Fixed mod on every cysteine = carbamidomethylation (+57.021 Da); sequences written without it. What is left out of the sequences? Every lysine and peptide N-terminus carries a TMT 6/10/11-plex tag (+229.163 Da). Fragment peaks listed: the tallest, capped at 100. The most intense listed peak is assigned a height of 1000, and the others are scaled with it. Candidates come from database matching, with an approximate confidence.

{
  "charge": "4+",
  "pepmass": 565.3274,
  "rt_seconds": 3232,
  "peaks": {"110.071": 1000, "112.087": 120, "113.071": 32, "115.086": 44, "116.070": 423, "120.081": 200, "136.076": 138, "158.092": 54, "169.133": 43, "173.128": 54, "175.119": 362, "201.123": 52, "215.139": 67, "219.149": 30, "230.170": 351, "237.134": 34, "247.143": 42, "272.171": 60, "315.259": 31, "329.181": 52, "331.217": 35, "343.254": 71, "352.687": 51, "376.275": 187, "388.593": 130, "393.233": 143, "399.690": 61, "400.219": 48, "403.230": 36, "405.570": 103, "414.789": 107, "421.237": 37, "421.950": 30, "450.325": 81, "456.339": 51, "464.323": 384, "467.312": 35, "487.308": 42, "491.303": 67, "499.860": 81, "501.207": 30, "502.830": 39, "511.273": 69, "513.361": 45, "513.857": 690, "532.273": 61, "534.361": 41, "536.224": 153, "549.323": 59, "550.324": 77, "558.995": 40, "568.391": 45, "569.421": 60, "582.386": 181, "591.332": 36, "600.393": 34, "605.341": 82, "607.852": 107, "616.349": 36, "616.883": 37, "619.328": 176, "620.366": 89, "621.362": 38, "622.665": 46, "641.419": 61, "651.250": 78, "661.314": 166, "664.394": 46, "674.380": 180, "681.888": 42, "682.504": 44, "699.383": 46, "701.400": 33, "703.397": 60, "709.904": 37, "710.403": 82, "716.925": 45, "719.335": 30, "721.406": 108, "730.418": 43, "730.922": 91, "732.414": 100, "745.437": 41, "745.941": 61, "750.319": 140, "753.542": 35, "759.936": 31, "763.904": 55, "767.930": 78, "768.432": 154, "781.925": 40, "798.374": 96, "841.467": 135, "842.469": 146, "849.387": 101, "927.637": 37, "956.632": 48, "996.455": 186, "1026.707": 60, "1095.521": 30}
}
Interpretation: KLGAVVHVFVVDCSNR - confident, 98%
Modifications: only the fixed ones
Formula: C95[13C]8H170N26[15N]2O26S
Intensity explained: 44%
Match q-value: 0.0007
From protein: 17-beta-hydroxysteroid dehydrogenase 13 (Hsd17b13, Q8VCR2)
Neutral mass: 2257.280 Da
Peak identities:
110.071  H immonium
112.087  R-NH3 immonium
120.081  F immonium
158.092  y1-NH3
175.119  y1
230.170  tag ion
388.593  b7^3
414.789  b4^2
464.323  b5^2
513.857  b6^2
536.224  y4
582.386  b7^2
651.250  y5
682.504  b2-H2O
750.319  y6
849.387  y7
927.637  b5
996.455  y8
1026.707  b6
1095.521  y9

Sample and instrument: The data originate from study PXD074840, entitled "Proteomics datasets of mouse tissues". Sample origin: Mus musculus. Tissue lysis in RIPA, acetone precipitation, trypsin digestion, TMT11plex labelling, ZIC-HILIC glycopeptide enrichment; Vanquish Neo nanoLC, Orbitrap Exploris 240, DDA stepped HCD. Sample details: strain: C57BL/6N; sex: male and female mixed in TMT set. The proteins underwent trypsin digestion. Instrument: Orbitrap Exploris 240; fragmentation: HCD.